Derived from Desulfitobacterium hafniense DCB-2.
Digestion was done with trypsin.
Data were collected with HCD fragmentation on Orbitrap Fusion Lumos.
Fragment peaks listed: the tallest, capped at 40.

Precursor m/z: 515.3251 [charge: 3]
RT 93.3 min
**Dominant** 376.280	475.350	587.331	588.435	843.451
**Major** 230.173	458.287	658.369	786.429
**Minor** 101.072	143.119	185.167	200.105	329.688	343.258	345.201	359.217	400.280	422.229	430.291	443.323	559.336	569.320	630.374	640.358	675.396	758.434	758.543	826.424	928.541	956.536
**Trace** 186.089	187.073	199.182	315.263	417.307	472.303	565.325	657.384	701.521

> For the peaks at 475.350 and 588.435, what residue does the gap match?
The peaks are 113.085 apart, matching leucine or isoleucine (L/I) with residue mass 113.084.

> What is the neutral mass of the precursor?
1542.953 Da; that is (m/z − 1.00728) times 3.

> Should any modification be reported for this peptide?
Yes. On the peptide: a TMT 6/10/11-plex tag on the N-terminus and a TMT 6/10/11-plex tag on K10.

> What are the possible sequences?
[+229.1629]-DLEAQGLLVK[+229.1629] - firm

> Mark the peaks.
101.072: immonium Q | 186.089: int(QG) | 200.105: int(AQ) | 230.173: intact tag | 345.201: b(1) | 376.280: y(1) | 430.291: a(2) | 458.287: b(2) | 475.350: y(2) | 559.336: a(3) | 569.320: b(3)-H2O | 587.331: b(3) | 588.435: y(3) | 630.374: a(4) | 640.358: b(4)-H2O | 658.369: b(4) | 701.521: y(4) | 758.434: a(5) | 758.543: y(5) | 786.429: b(5) | 826.424: b(6)-NH3 | 843.451: b(6) | 928.541: a(7) | 956.536: b(7)

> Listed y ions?
y1, y2, y3, y4 and y5.

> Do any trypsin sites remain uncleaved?
Missed cleavages: none.

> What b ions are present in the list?
b1, b2, b3, b4, b5, b6 and b7.

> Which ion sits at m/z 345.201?
The ion b(1) accounts for m/z 345.201: the first residue (D), charge 1+.